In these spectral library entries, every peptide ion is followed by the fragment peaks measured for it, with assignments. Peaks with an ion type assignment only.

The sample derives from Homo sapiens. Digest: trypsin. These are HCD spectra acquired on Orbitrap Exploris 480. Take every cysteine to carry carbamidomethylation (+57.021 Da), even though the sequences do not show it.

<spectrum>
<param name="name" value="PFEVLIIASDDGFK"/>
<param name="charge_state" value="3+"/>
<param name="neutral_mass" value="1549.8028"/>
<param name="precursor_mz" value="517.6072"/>
<Mz>120.08 147.11 245.13 351.20 374.17 445.24 466.23 473.24 586.33 668.29 699.41 721.33 739.33 852.41</Mz>
<h>201 184 285 270 614 151 258 661 739 563 296 172 999 269</h>
<ann>"immonium F" "y1+" "b2+" "y3+" "b3+" "a4+" "y4+" "b4+" "b5+" "y6+" "b6+" "y7-H2O+" "y7+" "y8+"</ann>
</spectrum>
Confidence: high